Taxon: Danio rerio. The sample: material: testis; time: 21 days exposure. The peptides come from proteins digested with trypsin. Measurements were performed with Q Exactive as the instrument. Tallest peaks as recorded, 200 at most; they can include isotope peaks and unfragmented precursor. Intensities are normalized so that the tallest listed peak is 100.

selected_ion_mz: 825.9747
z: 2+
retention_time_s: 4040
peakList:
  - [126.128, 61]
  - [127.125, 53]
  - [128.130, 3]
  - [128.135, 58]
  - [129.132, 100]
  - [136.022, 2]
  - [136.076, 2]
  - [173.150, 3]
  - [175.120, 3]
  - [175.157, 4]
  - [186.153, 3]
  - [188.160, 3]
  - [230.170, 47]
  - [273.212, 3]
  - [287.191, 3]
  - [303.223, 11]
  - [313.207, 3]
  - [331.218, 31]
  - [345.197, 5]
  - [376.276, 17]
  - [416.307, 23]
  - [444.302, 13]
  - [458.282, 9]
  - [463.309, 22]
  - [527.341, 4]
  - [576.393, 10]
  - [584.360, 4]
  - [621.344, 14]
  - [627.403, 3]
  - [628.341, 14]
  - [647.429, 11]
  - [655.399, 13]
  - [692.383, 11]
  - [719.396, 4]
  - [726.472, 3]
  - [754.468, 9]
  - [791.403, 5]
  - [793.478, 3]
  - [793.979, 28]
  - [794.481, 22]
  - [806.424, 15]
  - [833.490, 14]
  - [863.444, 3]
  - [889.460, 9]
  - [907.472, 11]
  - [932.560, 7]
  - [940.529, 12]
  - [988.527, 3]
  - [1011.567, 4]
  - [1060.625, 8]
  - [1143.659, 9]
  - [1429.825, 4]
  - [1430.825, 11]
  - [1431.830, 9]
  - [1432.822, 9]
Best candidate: (tmt)-TIM(ox)GAVGEAISK(tmt)
Reliability: 99%
Modifications: a TMT 6/10/11-plex tag on the N-terminus, oxidation on M3 and a TMT 6/10/11-plex tag on K12 | Elemental formula: C66[13C]8H129N15[15N]2O22S | Theoretical neutral mass: 1649.9428 Da | Bond coverage: 9 of 11 | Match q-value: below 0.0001
Fragment annotation: y1 (376.276), y2 (463.309), y3 (576.393), y4 (647.429), y6 (833.490), y7 (932.560), y9 (1060.625), b1 (331.218), b2 (444.302), b5 (719.396), y10-CH4SO (1143.659), b3-CH4SO (527.341), b4-CH4SO (584.360), b5-CH4SO (655.399), b6-CH4SO (754.468), b8-CH4SO (940.529), b9-CH4SO (1011.567), a1 (303.223), a2 (416.307), p-CH4SO^2 (793.979), tag ion (230.170), reporter (126.128), reporter (127.125), reporter (128.130), reporter (128.135), reporter (129.132), p-CH4SO^2 M+1 (794.481)